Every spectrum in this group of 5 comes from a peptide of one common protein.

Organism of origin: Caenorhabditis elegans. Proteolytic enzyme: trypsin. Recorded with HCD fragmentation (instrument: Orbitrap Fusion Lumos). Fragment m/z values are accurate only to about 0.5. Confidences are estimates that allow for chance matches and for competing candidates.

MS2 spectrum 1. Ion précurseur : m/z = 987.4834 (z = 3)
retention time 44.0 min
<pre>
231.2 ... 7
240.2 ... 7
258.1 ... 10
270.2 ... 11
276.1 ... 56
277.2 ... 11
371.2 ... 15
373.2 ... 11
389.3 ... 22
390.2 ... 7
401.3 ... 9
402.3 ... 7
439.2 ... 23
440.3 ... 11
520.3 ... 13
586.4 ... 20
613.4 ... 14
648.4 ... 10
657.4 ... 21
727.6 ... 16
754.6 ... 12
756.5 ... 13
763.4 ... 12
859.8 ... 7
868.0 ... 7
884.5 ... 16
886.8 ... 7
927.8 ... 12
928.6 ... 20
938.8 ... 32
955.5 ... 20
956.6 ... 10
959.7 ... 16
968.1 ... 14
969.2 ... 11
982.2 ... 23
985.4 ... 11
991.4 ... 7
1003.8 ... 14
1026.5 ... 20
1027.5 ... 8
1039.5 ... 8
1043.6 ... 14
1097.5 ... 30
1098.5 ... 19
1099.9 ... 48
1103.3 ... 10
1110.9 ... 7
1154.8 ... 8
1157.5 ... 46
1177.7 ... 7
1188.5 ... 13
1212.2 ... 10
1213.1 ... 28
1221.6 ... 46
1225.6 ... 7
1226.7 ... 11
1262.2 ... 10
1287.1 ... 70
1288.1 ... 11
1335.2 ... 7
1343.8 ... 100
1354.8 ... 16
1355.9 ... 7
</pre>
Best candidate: FKLMQDLDDAQSDVEKAAAQVAFYEK, 99%
Labelled peaks:
<pre>
231.2 ... 7 (?)
240.2 ... 7 (?)
258.1 ... 10 (b2-18 or y2-18)
270.2 ... 11 (?)
276.1 ... 56 (y2)
277.2 ... 11 (?)
371.2 ... 15 (b3-18)
373.2 ... 11 (?)
389.3 ... 22 (b3)
390.2 ... 7 (b3+i)
401.3 ... 9 (?)
402.3 ... 7 (?)
439.2 ... 23 (y3)
440.3 ... 11 (?)
520.3 ... 13 (b4)
586.4 ... 20 (y4)
613.4 ... 14 (?)
648.4 ... 10 (b5)
657.4 ... 21 (y5)
727.6 ... 16 (y13(2+))
754.6 ... 12 (b13(2+))
756.5 ... 13 (y6)
763.4 ... 12 (b6)
859.8 ... 7 (?)
868.0 ... 7 (?)
884.5 ... 16 (y7)
886.8 ... 7 (?)
927.8 ... 12 (?)
928.6 ... 20 (?)
938.8 ... 32 (y25(3+) or b25(3+))
955.5 ... 20 (y8)
956.6 ... 10 (y8+i)
959.7 ... 16 (?)
968.1 ... 14 (b17(2+))
969.2 ... 11 (?)
982.2 ... 23 (?)
985.4 ... 11 (y18(2+))
991.4 ... 7 (?)
1003.8 ... 14 (b18(2+))
1026.5 ... 20 (y9)
1027.5 ... 8 (y9+i)
1039.5 ... 8 (?)
1043.6 ... 14 (?)
1097.5 ... 30 (y10)
1098.5 ... 19 (y10+i)
1099.9 ... 48 (y20(2+))
1103.3 ... 10 (b20(2+))
1110.9 ... 7 (?)
1154.8 ... 8 (?)
1157.5 ... 46 (y21(2+))
1177.7 ... 7 (b10)
1188.5 ... 13 (b22(2+))
1212.2 ... 10 (y22-18(2+))
1213.1 ... 28 (?)
1221.6 ... 46 (y22(2+))
1225.6 ... 7 (y11)
1226.7 ... 11 (?)
1262.2 ... 10 (?)
1287.1 ... 70 (y23(2+))
1288.1 ... 11 (?)
1335.2 ... 7 (?)
1343.8 ... 100 (?)
1354.8 ... 16 (y12)
1355.9 ... 7 (y12+i)
</pre>

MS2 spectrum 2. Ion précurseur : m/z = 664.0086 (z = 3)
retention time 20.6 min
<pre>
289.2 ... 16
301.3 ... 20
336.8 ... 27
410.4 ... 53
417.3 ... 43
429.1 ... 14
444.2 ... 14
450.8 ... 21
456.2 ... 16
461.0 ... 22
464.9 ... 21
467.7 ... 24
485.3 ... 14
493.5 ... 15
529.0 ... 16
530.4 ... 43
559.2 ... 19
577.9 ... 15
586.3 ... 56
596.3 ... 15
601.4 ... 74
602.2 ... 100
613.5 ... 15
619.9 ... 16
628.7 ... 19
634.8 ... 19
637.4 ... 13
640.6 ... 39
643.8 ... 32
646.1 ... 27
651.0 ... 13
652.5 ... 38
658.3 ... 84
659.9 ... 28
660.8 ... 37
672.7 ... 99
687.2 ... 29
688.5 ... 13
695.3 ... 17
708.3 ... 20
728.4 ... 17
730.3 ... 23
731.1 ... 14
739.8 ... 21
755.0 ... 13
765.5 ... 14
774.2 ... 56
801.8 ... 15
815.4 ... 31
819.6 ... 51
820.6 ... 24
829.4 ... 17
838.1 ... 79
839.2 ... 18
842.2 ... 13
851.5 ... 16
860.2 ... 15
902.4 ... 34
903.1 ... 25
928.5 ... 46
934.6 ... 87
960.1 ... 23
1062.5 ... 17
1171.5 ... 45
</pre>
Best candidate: ADEQSRQLQDFAALKNR, 99%
Labelled peaks:
<pre>
289.2 ... 16 (y2)
301.3 ... 20 (y5(2+))
336.8 ... 27 (y6(2+))
410.4 ... 53 (y7(2+))
417.3 ... 43 (y3)
429.1 ... 14 (?)
444.2 ... 14 (b4)
450.8 ... 21 (?)
456.2 ... 16 (?)
461.0 ... 22 (?)
464.9 ... 21 (b8(2+))
467.7 ... 24 (y8(2+))
485.3 ... 14 (?)
493.5 ... 15 (?)
529.0 ... 16 (b9(2+))
530.4 ... 43 (y4)
559.2 ... 19 (?)
577.9 ... 15 (?)
586.3 ... 56 (b10(2+))
596.3 ... 15 (?)
601.4 ... 74 (y5)
602.2 ... 100 (y15(3+))
613.5 ... 15 (?)
619.9 ... 16 (?)
628.7 ... 19 (?)
634.8 ... 19 (?)
637.4 ... 13 (?)
640.6 ... 39 (y16(3+))
643.8 ... 32 (?)
646.1 ... 27 (?)
651.0 ... 13 (b11-18(2+))
652.5 ... 38 (y11(2+))
658.3 ... 84 (p-18(3+))
659.9 ... 28 (b11(2+))
660.8 ... 37 (?)
672.7 ... 99 (?)
687.2 ... 29 (?)
688.5 ... 13 (?)
695.3 ... 17 (b12(2+))
708.3 ... 20 (?)
728.4 ... 17 (?)
730.3 ... 23 (y12(2+))
731.1 ... 14 (?)
739.8 ... 21 (?)
755.0 ... 13 (?)
765.5 ... 14 (?)
774.2 ... 56 (y13(2+))
801.8 ... 15 (?)
815.4 ... 31 (b7)
819.6 ... 51 (y7)
820.6 ... 24 (y7+i)
829.4 ... 17 (?)
838.1 ... 79 (y14(2+))
839.2 ... 18 (?)
842.2 ... 13 (?)
851.5 ... 16 (b15(2+))
860.2 ... 15 (?)
902.4 ... 34 (y15(2+))
903.1 ... 25 (?)
928.5 ... 46 (b8)
934.6 ... 87 (y8)
960.1 ... 23 (y16(2+))
1062.5 ... 17 (y9)
1171.5 ... 45 (b10)
</pre>

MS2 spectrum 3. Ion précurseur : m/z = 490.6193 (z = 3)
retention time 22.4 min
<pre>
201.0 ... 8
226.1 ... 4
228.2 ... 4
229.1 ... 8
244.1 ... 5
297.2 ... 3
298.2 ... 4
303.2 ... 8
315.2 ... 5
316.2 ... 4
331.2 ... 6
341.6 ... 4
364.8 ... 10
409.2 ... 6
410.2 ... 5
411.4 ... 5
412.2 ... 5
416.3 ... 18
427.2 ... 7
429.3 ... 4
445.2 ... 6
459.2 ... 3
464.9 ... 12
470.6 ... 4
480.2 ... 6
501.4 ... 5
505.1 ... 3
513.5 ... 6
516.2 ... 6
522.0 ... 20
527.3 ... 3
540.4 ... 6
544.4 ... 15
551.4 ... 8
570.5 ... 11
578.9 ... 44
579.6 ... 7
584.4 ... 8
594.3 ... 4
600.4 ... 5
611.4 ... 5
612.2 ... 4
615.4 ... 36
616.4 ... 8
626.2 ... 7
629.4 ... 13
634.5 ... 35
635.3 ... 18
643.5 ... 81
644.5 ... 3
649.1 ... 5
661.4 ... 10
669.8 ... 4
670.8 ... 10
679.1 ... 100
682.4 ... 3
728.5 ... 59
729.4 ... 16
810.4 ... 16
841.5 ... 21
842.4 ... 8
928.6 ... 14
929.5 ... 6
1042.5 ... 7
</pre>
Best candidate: LAENNSIIAKLQR, 99%
Labelled peaks:
<pre>
201.0 ... 8 (?)
226.1 ... 4 (?)
228.2 ... 4 (?)
229.1 ... 8 (?)
244.1 ... 5 (?)
297.2 ... 3 (?)
298.2 ... 4 (?)
303.2 ... 8 (y2)
315.2 ... 5 (b6(2+))
316.2 ... 4 (?)
331.2 ... 6 (?)
341.6 ... 4 (?)
364.8 ... 10 (y6(2+))
409.2 ... 6 (?)
410.2 ... 5 (?)
411.4 ... 5 (?)
412.2 ... 5 (?)
416.3 ... 18 (y3)
427.2 ... 7 (?)
429.3 ... 4 (?)
445.2 ... 6 (?)
459.2 ... 3 (?)
464.9 ... 12 (y8(2+))
470.6 ... 4 (?)
480.2 ... 6 (?)
501.4 ... 5 (?)
505.1 ... 3 (?)
513.5 ... 6 (?)
516.2 ... 6 (?)
522.0 ... 20 (y9(2+))
527.3 ... 3 (?)
540.4 ... 6 (?)
544.4 ... 15 (y4)
551.4 ... 8 (?)
570.5 ... 11 (?)
578.9 ... 44 (y10(2+))
579.6 ... 7 (?)
584.4 ... 8 (b11(2+))
594.3 ... 4 (?)
600.4 ... 5 (?)
611.4 ... 5 (?)
612.2 ... 4 (?)
615.4 ... 36 (y5)
616.4 ... 8 (y5+i)
626.2 ... 7 (?)
629.4 ... 13 (b6)
634.5 ... 35 (y11-18(2+))
635.3 ... 18 (?)
643.5 ... 81 (y11(2+))
644.5 ... 3 (?)
649.1 ... 5 (?)
661.4 ... 10 (?)
669.8 ... 4 (?)
670.8 ... 10 (?)
679.1 ... 100 (y12(2+))
682.4 ... 3 (?)
728.5 ... 59 (y6)
729.4 ... 16 (y6+i)
810.4 ... 16 (?)
841.5 ... 21 (y7)
842.4 ... 8 (y7+i)
928.6 ... 14 (y8)
929.5 ... 6 (y8+i)
1042.5 ... 7 (?)
</pre>

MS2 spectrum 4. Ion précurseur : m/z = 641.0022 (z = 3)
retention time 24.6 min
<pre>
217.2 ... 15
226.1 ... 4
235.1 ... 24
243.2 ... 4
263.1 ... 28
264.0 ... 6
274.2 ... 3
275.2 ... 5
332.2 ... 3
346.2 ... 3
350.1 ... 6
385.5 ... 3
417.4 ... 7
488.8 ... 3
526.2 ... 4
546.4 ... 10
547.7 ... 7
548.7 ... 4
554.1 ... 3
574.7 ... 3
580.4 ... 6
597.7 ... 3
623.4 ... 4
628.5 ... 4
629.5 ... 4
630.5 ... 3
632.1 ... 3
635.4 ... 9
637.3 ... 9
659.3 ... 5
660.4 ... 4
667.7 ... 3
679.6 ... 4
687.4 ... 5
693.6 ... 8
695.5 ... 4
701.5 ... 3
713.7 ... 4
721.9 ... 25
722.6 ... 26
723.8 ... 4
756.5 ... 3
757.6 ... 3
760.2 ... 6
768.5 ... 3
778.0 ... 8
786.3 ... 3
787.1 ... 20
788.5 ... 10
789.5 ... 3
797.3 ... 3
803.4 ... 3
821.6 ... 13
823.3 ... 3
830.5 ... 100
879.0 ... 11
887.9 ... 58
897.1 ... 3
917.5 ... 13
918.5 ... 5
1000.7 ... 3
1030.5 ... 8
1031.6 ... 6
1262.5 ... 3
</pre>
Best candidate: FDSEGLNKLEEIEAAKK, 99%
Labelled peaks:
<pre>
217.2 ... 15 (?)
226.1 ... 4 (?)
235.1 ... 24 (a2)
243.2 ... 4 (?)
263.1 ... 28 (b2)
264.0 ... 6 (?)
274.2 ... 3 (?)
275.2 ... 5 (y2)
332.2 ... 3 (b3-18)
346.2 ... 3 (y3)
350.1 ... 6 (b3)
385.5 ... 3 (?)
417.4 ... 7 (y4)
488.8 ... 3 (?)
526.2 ... 4 (?)
546.4 ... 10 (y5)
547.7 ... 7 (?)
548.7 ... 4 (?)
554.1 ... 3 (?)
574.7 ... 3 (?)
580.4 ... 6 (?)
597.7 ... 3 (?)
623.4 ... 4 (?)
628.5 ... 4 (?)
629.5 ... 4 (?)
630.5 ... 3 (?)
632.1 ... 3 (b11(2+))
635.4 ... 9 (p-18(3+))
637.3 ... 9 (y11(2+))
659.3 ... 5 (?)
660.4 ... 4 (?)
667.7 ... 3 (?)
679.6 ... 4 (?)
687.4 ... 5 (?)
693.6 ... 8 (y12(2+))
695.5 ... 4 (?)
701.5 ... 3 (?)
713.7 ... 4 (?)
721.9 ... 25 (y13(2+))
722.6 ... 26 (?)
723.8 ... 4 (?)
756.5 ... 3 (?)
757.6 ... 3 (?)
760.2 ... 6 (?)
768.5 ... 3 (?)
778.0 ... 8 (?)
786.3 ... 3 (?)
787.1 ... 20 (?)
788.5 ... 10 (y7)
789.5 ... 3 (y7+i)
797.3 ... 3 (?)
803.4 ... 3 (?)
821.6 ... 13 (?)
823.3 ... 3 (?)
830.5 ... 100 (y15(2+))
879.0 ... 11 (?)
887.9 ... 58 (b16(2+) or y16(2+))
897.1 ... 3 (?)
917.5 ... 13 (y8)
918.5 ... 5 (y8+i)
1000.7 ... 3 (?)
1030.5 ... 8 (y9)
1031.6 ... 6 (y9+i)
1262.5 ... 3 (?)
</pre>

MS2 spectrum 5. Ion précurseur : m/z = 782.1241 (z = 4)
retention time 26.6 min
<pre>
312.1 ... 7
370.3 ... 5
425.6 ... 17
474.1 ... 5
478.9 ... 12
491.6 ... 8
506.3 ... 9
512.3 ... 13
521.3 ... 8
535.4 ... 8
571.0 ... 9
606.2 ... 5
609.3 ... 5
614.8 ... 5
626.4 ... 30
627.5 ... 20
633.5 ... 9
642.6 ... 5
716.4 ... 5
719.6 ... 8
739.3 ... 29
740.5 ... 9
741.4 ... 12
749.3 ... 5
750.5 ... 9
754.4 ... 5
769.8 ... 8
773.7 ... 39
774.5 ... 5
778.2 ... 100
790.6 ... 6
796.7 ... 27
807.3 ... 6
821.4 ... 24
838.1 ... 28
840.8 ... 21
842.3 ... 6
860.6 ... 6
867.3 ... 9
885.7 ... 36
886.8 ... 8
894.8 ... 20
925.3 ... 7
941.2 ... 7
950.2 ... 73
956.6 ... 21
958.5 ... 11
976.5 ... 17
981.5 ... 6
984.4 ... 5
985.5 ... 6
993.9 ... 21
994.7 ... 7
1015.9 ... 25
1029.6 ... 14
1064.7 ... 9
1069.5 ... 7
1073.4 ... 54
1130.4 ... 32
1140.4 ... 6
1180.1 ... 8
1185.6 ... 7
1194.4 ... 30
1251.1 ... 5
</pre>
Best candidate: NRLNNENSDLNRSLEEMDNQLNSLHR, 99%
Labelled peaks:
<pre>
312.1 ... 7 (y2)
370.3 ... 5 (y6(2+))
425.6 ... 17 (?)
474.1 ... 5 (?)
478.9 ... 12 (?)
491.6 ... 8 (y8(2+))
506.3 ... 9 (?)
512.3 ... 13 (y4)
521.3 ... 8 (?)
535.4 ... 8 (?)
571.0 ... 9 (?)
606.2 ... 5 (?)
609.3 ... 5 (?)
614.8 ... 5 (?)
626.4 ... 30 (y5)
627.5 ... 20 (?)
633.5 ... 9 (?)
642.6 ... 5 (?)
716.4 ... 5 (?)
719.6 ... 8 (?)
739.3 ... 29 (y6)
740.5 ... 9 (y6+i)
741.4 ... 12 (b6)
749.3 ... 5 (?)
750.5 ... 9 (?)
754.4 ... 5 (?)
769.8 ... 8 (?)
773.7 ... 39 (?)
774.5 ... 5 (?)
778.2 ... 100 (?)
790.6 ... 6 (?)
796.7 ... 27 (b20(3+))
807.3 ... 6 (?)
821.4 ... 24 (b14(2+))
838.1 ... 28 (?)
840.8 ... 21 (?)
842.3 ... 6 (?)
860.6 ... 6 (?)
867.3 ... 9 (?)
885.7 ... 36 (b15(2+))
886.8 ... 8 (?)
894.8 ... 20 (?)
925.3 ... 7 (b8-17)
941.2 ... 7 (?)
950.2 ... 73 (b16(2+))
956.6 ... 21 (?)
958.5 ... 11 (?)
976.5 ... 17 (?)
981.5 ... 6 (y8)
984.4 ... 5 (?)
985.5 ... 6 (?)
993.9 ... 21 (?)
994.7 ... 7 (?)
1015.9 ... 25 (b17(2+))
1029.6 ... 14 (?)
1064.7 ... 9 (?)
1069.5 ... 7 (?)
1073.4 ... 54 (b18(2+))
1130.4 ... 32 (b19(2+))
1140.4 ... 6 (?)
1180.1 ... 8 (?)
1185.6 ... 7 (?)
1194.4 ... 30 (b20(2+))
1251.1 ... 5 (?)
</pre>

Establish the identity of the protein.
Myosin-3 (myo-3, P12844).